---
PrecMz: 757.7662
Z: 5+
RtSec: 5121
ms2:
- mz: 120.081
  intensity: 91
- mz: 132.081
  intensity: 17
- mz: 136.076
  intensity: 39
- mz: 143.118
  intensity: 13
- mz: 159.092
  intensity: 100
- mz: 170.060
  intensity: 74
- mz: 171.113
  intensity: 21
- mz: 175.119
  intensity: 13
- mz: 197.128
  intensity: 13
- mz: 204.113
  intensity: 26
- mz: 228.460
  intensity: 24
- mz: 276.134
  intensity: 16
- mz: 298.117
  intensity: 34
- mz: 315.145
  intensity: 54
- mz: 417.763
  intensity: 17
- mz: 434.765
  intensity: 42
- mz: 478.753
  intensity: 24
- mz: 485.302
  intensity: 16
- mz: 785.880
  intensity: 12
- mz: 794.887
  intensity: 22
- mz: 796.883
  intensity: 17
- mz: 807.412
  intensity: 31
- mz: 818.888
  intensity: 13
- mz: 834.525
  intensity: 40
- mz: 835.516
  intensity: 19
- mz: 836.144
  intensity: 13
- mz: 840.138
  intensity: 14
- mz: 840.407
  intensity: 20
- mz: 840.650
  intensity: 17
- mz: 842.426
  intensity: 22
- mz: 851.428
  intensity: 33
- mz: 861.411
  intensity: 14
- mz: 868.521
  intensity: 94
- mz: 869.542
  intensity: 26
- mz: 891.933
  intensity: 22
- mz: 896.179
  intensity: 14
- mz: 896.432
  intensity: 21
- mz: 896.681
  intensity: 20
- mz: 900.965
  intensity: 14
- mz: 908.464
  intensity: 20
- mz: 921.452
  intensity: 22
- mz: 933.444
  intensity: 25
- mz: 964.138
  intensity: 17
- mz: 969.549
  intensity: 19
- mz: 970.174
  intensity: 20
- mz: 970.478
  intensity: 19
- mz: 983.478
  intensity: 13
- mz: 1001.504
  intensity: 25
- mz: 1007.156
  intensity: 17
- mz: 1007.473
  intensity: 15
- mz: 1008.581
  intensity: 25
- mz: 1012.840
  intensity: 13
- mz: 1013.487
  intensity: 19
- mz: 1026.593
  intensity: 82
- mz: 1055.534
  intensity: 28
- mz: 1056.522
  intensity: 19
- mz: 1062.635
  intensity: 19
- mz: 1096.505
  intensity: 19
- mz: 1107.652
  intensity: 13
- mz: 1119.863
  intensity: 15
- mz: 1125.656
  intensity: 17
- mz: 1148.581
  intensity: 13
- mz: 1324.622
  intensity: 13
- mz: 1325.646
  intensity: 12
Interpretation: WQISSFEEQDAHELFHVITSSLEDERDRQPR - 90%
Modified residues: none | Calculated mass: 3783.7877 Da | Precursor error: +1.8 ppm | Backbone bonds with an ion: 8 of 30 | Protein match: Ubiquitin carboxyl-terminal hydrolase 30 (USP30, Q70CQ3) | Taxon: Homo sapiens | Residues the ladder does not order: W1-Q2, S4-Q9, D10-H16, T19-D24, E25-P30
Interpreted peaks: y1 = 175.12 | y7++ = 478.75 | y13++ = 794.89 | y14++ = 851.43 | y15++ = 900.97 | y22++ = 1325.65 | y28+++ = 1119.86 | b2 = 315.15 | y13-H2O++ = 785.88 | y14-H2O++ = 842.43 | b2-NH3 = 298.12 | Imm-F = 120.08 | Imm-W = 159.09
Probably co-isolated: AVIGMTAGATGAFVGTPAEVALIR, 3+, precursor 758.42. Ions: b2 = 171.11 | y8 = 868.52 | b12 = 1001.50 | y10 = 1026.59 | y11 = 1125.66 | b13 = 1148.58

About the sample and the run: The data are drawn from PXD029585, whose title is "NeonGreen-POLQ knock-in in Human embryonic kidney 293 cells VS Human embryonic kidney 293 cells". Sample origin: Homo sapiens. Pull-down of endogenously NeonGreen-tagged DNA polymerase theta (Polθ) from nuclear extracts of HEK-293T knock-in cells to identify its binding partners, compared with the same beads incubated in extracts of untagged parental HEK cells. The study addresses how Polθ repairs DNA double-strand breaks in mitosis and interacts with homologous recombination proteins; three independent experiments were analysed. Sample conditions: strain: HEK-293T; material: nuclear extract; extract: mNeonGreen-Trap immunoprecipitation. Digestion was done with trypsin. Fragment spectra were generated by HCD and measured on Orbitrap Exploris 480.